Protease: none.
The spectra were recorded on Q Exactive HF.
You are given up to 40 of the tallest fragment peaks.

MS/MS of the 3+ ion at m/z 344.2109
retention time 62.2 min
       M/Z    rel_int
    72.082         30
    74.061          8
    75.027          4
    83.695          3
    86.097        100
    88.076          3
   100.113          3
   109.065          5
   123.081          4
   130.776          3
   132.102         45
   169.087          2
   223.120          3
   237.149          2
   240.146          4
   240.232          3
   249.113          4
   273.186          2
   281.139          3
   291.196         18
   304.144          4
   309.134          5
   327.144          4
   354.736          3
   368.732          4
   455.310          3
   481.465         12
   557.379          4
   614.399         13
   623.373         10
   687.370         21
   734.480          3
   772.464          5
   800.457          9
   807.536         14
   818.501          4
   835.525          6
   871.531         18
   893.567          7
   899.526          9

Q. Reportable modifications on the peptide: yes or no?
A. Yes, this peptide has oxidation on M1.

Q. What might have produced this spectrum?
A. M[+15.9949]RLGGRLVL, 99%

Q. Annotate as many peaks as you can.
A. imm V (72.08); imm L/I (86.10); y1 (132.10); b2-CH4SO (240.15); b2 (304.14); y5 (557.38); y6 (614.40); b6-CH4SO (623.37); b6 (687.37); a7 (772.46); b7 (800.46); b8-CH4SO (835.53); a8 (871.53); b8 (899.53)

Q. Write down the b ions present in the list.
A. b2, b6, b7 and b8.

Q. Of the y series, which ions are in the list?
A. y1, y5 and y6.